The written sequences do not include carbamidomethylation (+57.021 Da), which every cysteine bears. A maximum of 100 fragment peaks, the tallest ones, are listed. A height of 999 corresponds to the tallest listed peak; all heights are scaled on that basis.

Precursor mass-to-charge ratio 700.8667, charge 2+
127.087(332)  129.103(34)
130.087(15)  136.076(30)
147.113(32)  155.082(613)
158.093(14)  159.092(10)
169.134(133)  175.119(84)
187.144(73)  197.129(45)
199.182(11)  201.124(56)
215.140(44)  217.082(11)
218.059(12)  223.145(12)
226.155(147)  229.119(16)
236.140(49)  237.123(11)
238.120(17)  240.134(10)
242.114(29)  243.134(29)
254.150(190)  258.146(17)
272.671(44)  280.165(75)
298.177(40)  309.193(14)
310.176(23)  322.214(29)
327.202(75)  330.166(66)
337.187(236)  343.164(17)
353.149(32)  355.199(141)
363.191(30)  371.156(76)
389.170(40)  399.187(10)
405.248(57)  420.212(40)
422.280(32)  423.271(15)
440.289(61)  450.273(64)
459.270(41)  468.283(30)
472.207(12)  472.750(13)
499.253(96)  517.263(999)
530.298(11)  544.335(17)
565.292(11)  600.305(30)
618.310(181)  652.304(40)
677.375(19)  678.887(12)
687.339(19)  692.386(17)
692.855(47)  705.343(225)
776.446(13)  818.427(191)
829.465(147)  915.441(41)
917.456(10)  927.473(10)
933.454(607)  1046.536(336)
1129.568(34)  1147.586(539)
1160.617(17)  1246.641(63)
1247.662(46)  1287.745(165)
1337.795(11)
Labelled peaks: 147.113: y_1 +K; 363.191: y_3 +SE; 420.212: y_4 +G; 517.263: y_5 +P; 618.310: y_6 +T; 705.343: y_7 +S; 818.427: y_8 +L; 933.454: y_9 +D; 1046.536: y_10 +I; 1147.586: y_11 +T; 155.082: b_2 +GP; 254.150: b_3 +V; 355.199: b_4 +T; 468.283: b_5 +I; 129.103: y_1-H2O; 130.087: y_1-NH3; 258.146: y_2-H2O; 499.253: y_5-H2O; 600.305: y_6-H2O; 687.339: y_7-H2O; 915.441: y_9-H2O; 1129.568: y_11-H2O; 236.140: b_3-H2O; 337.187: b_4-H2O; 450.273: b_5-H2O; 127.087: a_2; 226.155: a_3; 327.202: a_4; 440.289: a_5; 169.134: int PV-CO; 187.144: int TI-CO; 197.129: int PV; 201.124: int VT; 215.140: int TI; 217.082: int SE; 229.119: int ID; 242.114: int PGS; 280.165: int PVT-H2O; 298.177: int PVT; 330.166: int TID; 343.164: int STPG; 371.156: int PGSE
Peptide call: GPVTIDLSTPGSEK (very strong)
PTMs: none; Chemical formula: C60H101N15O23; Intensity explained: 83%; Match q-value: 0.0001; Observed mass: 1399.719 Da; Stretches of unproven order: G1-P2, S12-E13

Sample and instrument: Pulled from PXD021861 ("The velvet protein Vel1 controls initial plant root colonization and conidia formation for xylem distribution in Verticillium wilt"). organism=Verticillium dahliae JR2. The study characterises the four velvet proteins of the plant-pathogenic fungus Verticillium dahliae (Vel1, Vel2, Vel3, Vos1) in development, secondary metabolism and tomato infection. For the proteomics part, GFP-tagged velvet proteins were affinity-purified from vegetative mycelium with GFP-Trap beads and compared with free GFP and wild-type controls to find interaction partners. Recorded for this sample: strain: JR2; material: mycelium; medium: potato dextrose medium; time: 72 h growth; extract: GFP-Trap affinity pull-down. Enzyme: trypsin. The measurements were made on Q Exactive HF. Note that fragments of known charge are reported as if singly charged.